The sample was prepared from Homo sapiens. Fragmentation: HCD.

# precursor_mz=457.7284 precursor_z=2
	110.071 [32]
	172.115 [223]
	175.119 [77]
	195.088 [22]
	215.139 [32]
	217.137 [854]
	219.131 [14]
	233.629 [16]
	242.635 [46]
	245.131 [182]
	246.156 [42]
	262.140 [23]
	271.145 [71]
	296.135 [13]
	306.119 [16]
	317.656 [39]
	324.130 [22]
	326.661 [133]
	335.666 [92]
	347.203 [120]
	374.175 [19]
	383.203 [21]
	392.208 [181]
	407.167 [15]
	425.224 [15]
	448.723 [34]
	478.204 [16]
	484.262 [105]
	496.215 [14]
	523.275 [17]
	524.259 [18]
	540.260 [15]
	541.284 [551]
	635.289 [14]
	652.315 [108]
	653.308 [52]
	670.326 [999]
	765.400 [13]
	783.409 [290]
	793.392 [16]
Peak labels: 670.33 (y6), 217.14 (a2), 541.28 (y5), 783.41 (y7), 245.13 (b2), 392.21 (y7(2+)), 326.66 (y6-18(2+)), 347.20 (y3), 652.32 (y6-18), 484.26 (y4), 335.67 (y6(2+)), 175.12 (y1), 271.15 (y5(2+)), 242.64 (y4(2+)), 246.16 (y2), 448.72 (precursor-18(2+)), 110.07 (Imm-H), 262.14 (y5-18(2+)), 324.13 (internal EGH), 195.09 (internal GH), 383.20 (y7-18(2+)), 374.18 (b3), 524.26 (y5-17), 523.28 (y5-18), 306.12 (internal EGH-18), 233.63 (y4-18(2+)), 296.14 (internal GHT), 765.40 (y7-18)
Interpretation: MLEGHTAR, firm, 99%
Molecular formula: C37H63N13O12S
Monoisotopic mass: 913.4440 Da
Precursor error: -1.9 ppm
Explained intensity: 90%
Bonds covered: 7 of 7
Protein: Fizzy-related protein homolog (FZR1, Q9UM11)
Neutral mass: 913.442 Da
Residues whose order the peaks leave open: none